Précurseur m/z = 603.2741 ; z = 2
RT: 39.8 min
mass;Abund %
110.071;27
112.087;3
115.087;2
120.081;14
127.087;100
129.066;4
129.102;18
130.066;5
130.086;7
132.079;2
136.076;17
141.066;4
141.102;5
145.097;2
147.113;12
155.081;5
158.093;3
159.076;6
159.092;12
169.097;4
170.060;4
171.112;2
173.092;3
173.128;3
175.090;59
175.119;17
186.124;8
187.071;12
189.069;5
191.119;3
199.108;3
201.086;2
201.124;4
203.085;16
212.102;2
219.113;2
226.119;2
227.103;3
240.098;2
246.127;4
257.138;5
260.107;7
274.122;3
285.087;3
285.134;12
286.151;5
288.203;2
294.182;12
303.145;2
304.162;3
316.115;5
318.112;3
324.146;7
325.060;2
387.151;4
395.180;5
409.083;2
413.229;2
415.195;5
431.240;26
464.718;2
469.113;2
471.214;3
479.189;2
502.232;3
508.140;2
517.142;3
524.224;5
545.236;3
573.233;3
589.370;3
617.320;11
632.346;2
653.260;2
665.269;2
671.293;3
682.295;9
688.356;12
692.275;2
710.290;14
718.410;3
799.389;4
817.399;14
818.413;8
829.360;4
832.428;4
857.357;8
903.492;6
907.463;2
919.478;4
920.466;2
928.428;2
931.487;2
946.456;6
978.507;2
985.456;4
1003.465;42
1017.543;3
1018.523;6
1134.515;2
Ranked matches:
- AMGEEAWHFK (confidence 99%)
Elemental formula: C55H76N14O15S; Calculated mass: 1204.5335 Da; Precursor mass error: +0.1 ppm; Intensity explained: 45%; Backbone bonds with an ion: 9 of 9; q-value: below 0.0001; Species: Oryctolagus cuniculus; Precursor neutral mass: 1204.534 Da; Order taken from the database: none
Fragment assignments: 175.09 a2; 1003.47 y8; 110.07 imm. H; 431.24 y3; 129.10 y1-H2O; 203.09 b2; 817.40 y6; 120.08 imm. F; 294.18 y2; 688.36 y5; 159.09 imm. W; 147.11 y1; 617.32 y4; 130.09 y1-NH3; 260.11 b3; 395.18 int(AWH); 316.12 int(GEE); 524.22 int(EAWH); 387.15 int(GEEA); 985.46 y8-H2O; 799.39 y6-H2O; 318.11 int(MGE); 471.21 int(WHF); 502.23 y8 2+; 413.23 y3-H2O; 464.72 y7-H2O 2+; 1134.52 y9; 928.43 y7-H2O
Looks chimeric with: WDGQETTLVR (2+), giving 175.12 y1; 589.37 y5; 718.41 y6; 903.49 y8; 1018.52 y9

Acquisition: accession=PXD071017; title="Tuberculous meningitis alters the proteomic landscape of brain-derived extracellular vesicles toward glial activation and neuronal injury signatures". Origin (species): Oryctolagus cuniculus. Cleavage enzyme: trypsin. The spectra were recorded on Orbitrap Exploris 240.